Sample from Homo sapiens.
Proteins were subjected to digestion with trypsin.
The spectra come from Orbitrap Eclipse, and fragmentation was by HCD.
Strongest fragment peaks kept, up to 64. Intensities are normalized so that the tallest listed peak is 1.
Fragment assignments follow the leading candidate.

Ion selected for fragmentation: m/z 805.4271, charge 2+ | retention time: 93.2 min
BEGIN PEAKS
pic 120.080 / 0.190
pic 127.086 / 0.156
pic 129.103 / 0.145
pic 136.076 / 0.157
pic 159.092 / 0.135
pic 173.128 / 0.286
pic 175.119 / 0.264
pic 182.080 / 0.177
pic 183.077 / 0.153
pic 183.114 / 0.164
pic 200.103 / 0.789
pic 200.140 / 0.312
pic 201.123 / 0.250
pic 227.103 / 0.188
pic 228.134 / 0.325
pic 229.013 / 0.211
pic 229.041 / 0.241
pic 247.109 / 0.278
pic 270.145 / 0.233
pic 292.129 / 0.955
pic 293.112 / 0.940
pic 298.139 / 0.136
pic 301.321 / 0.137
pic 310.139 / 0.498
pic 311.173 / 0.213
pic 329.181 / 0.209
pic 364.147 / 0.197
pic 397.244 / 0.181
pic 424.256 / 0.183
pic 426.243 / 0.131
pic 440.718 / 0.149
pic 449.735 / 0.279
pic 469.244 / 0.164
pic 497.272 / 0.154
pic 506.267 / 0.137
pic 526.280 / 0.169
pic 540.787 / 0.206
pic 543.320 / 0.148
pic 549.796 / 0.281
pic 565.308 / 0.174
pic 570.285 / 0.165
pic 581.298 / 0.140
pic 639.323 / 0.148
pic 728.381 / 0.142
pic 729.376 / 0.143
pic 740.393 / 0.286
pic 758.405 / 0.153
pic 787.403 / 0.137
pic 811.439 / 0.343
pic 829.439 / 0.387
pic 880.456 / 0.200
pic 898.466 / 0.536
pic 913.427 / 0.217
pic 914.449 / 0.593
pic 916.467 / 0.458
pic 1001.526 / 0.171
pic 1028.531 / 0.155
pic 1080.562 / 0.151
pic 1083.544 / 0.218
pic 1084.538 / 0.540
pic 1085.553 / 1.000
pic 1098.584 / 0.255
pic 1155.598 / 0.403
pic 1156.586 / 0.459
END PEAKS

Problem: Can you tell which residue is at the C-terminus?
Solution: Residue: tyrosine (Y).

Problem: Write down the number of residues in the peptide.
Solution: Residues: 16.

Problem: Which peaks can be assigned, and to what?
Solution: {"136.076": "imm Y", "182.080": "y1", "200.140": "a2", "228.134": "b2", "292.129": "y2-H2O", "293.112": "y2-NH3", "310.139": "y2", "311.173": "b3-H2O", "329.181": "b3", "364.147": "y3-NH3", "424.256": "b4-H2O", "526.280": "b5-NH3", "543.320": "b5", "581.298": "y5", "740.393": "b8-H2O", "758.405": "b8", "811.439": "b9-H2O", "829.439": "b9", "898.466": "b10-H2O", "916.467": "b10", "1098.584": "b12-H2O"}

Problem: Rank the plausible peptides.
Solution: QVTITGSAASISLAQY, 0.99

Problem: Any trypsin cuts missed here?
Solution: Zero.

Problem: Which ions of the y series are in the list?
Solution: y1, y2 and y5.

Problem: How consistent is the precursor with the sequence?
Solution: Error in ppm: +2.3 (calculated m/z 805.4252).

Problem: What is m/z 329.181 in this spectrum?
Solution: Identity of m/z 329.181: b3 - the first 3 residues (QVT), charge 1+.